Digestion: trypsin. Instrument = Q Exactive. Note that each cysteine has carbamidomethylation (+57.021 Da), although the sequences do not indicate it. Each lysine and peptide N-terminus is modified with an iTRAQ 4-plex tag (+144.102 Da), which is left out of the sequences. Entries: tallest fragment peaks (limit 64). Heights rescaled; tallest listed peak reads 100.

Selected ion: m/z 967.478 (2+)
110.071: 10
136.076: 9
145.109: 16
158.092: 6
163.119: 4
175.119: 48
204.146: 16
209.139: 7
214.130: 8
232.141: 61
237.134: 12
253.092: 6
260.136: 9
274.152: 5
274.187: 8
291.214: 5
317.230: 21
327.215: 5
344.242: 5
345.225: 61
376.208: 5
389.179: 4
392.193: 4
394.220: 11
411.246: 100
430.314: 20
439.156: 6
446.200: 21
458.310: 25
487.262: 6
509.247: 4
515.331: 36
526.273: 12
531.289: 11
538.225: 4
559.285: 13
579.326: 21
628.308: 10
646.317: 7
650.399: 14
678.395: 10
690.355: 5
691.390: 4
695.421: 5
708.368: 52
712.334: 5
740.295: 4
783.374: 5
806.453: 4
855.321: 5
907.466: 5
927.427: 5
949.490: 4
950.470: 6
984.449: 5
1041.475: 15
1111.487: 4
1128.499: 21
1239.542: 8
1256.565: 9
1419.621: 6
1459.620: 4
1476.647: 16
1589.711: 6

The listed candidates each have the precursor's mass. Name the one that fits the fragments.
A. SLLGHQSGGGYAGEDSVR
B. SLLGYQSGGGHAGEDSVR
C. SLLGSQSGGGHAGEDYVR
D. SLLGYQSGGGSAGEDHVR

Answer: D
b and y ions with a match: 9 for A, 16 for B, 9 for C and 19 for D.

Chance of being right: 0.99
Marked peaks: 411.246 is y3+; 232.141 is b1+; 345.225 is b2+; 175.119 is y1+; 515.331 is b4+; 458.310 is b3+; 1128.499 is y12+; 317.230 is a2+; 430.314 is a3+; 204.146 is a1+; 145.109 is cleaved tag; 1476.647 is y15+; 1041.475 is y11+; 650.399 is a5+; 526.273 is y4+; 237.134 is HV internal; 394.220 is y3-NH3+; 110.071 is imm(H); 678.395 is b5+; 1256.565 is y13+; 136.076 is imm(Y); 274.187 is y2+; 1239.542 is y13-NH3+; 209.139 is HV-CO internal; 253.092 is DH internal; 439.156 is GEDH internal; 1419.621 is y14+; 158.092 is y1-NH3+; 712.334 is y6+; 327.215 is b2-H2O+; 927.427 is y9+; 783.374 is y7+; 984.449 is y10+; 1459.620 is y15-NH3+; 509.247 is y4-NH3+; 806.453 is b6+